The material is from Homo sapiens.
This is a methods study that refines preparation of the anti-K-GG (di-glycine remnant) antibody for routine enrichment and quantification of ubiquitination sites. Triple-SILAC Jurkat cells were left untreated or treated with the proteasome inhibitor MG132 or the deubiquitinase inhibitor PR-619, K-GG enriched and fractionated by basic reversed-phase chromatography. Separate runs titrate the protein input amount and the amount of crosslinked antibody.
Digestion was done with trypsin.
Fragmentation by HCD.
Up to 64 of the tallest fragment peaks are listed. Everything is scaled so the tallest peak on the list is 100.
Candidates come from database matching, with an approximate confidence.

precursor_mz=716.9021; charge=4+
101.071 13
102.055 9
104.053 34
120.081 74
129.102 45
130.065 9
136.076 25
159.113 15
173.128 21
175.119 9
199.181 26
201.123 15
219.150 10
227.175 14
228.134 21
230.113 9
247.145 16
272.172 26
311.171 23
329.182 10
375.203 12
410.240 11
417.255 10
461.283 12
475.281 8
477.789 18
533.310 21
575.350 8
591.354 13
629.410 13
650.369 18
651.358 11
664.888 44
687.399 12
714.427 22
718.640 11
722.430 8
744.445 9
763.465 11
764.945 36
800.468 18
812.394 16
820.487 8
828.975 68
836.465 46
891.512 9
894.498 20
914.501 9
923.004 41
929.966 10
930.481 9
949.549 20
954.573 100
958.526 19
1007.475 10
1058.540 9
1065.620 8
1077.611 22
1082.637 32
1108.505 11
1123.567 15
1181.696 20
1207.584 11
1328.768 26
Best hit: SVKFLFGGLAGMGATVFVQPLDLVKNR 99%
Modifications: none; Calculated monoisotopic mass: 2863.5782 Da; Bonds covered: 18 of 26; Taxon: Homo sapiens; Measured neutral mass: 2863.579 Da
Fragment assignments: 101.071 is Q immonium, 104.053 is M immonium, 120.081 is F immonium, 159.113 is a2, 173.128 is int TV-CO, 175.119 is y1, 201.123 is int TV, 219.150 is int VF-CO, 228.134 is int VQ, 230.113 is int GAT, 247.145 is int VF, 329.182 is int GATV, 375.203 is int FVQ, 417.255 is y3, 475.281 is b9 2+, 477.789 is y8 2+, 533.310 is y9-NH3 2+, 575.350 is b5, 591.354 is y10 2+, 629.410 is y5, 664.888 is y11 2+, 714.427 is y12 2+, 722.430 is b6, 744.445 is y6, 764.945 is y13 2+, 800.468 is y14 2+, 828.975 is y15 2+, 836.465 is b8, 894.498 is y16 2+, 914.501 is y17-NH3 2+, 923.004 is y17 2+, 949.549 is b9, 954.573 is y8, 958.526 is y18 2+, 1065.620 is y9-NH3, 1077.611 is b11, 1082.637 is y9, 1181.696 is y10, 1328.768 is y11